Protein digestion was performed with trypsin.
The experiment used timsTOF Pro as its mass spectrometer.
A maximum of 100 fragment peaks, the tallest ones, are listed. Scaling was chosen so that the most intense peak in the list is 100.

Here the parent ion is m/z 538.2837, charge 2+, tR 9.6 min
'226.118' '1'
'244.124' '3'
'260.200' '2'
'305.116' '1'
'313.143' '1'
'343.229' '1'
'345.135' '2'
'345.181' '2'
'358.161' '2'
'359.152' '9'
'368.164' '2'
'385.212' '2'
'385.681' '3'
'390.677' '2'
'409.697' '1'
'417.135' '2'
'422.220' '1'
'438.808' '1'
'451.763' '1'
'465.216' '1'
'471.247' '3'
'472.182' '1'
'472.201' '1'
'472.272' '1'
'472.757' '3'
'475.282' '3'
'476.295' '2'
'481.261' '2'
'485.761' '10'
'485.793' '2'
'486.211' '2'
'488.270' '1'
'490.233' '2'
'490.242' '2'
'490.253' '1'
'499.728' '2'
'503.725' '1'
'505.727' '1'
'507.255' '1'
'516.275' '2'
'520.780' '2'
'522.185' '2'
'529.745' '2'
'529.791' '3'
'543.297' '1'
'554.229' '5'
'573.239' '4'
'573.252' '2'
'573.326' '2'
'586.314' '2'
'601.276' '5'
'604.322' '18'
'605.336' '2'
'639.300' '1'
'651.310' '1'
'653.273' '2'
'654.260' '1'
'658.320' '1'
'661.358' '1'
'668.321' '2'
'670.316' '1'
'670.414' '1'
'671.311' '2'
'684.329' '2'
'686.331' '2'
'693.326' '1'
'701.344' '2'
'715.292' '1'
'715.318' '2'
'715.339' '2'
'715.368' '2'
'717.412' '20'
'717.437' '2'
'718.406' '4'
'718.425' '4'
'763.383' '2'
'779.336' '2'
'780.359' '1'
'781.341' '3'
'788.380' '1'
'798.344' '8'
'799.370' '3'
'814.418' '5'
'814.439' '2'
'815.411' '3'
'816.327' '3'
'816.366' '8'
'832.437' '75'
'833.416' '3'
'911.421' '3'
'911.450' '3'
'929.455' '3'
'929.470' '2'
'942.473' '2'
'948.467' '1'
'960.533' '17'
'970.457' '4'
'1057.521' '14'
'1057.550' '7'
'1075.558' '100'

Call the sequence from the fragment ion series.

The precursor sits at m/z 538.2837 with charge 2+, so the neutral mass is 1074.553 Da.

y ladder from the C-terminus, baseline water + proton = 19.018:
y2 260.200: +241.182 = a gap that could be K + L/I
y4 475.282: +215.082 = a gap that could be N + T, or Q + S
y5 604.322: +129.040 = E
y6 717.412: +113.090 = L/I
y7 832.437: +115.025 = D
y8 960.533: +128.096 = K
Gap between the last y ion and the whole peptide (MH+): 115.03 = D

The b series is read from the N-terminus and starts from a proton (1.007):
b2 244.124: +243.117 = a gap that could be D + K, or G + W, or R + S
b3 359.152: +115.028 = D
b5 601.276: +242.124 = a gap that could be E + L/I, or K + N
b6 715.318: +114.042 = N
b7 816.366: +101.048 = T
b8 929.455: +113.089 = L/I
From the last b ion up to MH+ less water: 128.09 = K

Matched to DKDLENTLK, 1074.556 Da calc. The mass differences alone cannot distinguish L from I.

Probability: 0.99
Fragment annotation: 226.118 [b2-H2O], 244.124 [b2], 260.200 [y2], 343.229 [y3-H2O], 345.135 [int ENT], 358.161 [b6++], 359.152 [b3], 472.201 [int DLEN], 475.282 [y4], 586.314 [y5-H2O], 601.276 [b5], 604.322 [y5], 715.318 [b6], 717.412 [y6], 798.344 [b7-H2O], 814.439 [y7-H2O], 815.411 [y7-NH3], 816.366 [b7], 832.437 [y7], 911.450 [b8-H2O], 929.455 [b8], 960.533 [y8], 1075.558 [parent]